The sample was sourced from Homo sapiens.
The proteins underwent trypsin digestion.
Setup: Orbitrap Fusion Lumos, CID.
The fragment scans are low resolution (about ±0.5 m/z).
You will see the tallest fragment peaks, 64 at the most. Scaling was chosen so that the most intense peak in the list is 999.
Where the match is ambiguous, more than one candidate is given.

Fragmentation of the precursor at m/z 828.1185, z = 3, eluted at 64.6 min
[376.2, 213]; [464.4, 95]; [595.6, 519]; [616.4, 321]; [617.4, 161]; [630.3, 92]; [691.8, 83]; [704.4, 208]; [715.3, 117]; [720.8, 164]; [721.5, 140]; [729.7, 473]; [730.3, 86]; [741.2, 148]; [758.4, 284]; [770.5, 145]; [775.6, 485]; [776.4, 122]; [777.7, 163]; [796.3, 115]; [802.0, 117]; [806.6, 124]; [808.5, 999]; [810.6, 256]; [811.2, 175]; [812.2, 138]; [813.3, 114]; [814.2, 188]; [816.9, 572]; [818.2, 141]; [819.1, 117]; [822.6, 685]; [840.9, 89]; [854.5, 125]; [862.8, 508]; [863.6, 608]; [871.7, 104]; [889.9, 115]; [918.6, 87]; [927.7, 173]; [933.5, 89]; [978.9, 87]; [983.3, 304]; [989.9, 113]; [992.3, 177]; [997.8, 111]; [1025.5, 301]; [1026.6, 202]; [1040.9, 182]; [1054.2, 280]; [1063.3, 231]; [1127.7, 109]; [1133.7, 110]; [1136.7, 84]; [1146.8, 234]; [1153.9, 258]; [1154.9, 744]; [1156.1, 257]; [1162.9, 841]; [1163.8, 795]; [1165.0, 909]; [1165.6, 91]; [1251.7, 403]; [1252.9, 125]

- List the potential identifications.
  1. [+229.1629]-NREELGFRPEYSASQLK[+229.1629] (confidence 0.99)

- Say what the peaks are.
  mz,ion
376.2,y1
775.6,y5
1025.5,y7
1154.9,y8
1251.7,y9
806.6,y12^2
927.7,y14^2
992.3,y15^2
758.4,b4
871.7,b5
616.4,b8^2
729.7,b10^2
811.2,b11^2
889.9,b13^2
933.5,b14^2
997.8,b15^2
1054.2,b16^2
704.4,y4 or y10^2
862.8,y13^2 or y6
776.4,y5 iso1
1026.6,y7 iso1
1252.9,y9 iso1

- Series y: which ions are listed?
  y1, y5, y7, y8, y9, y12, y14 and y15.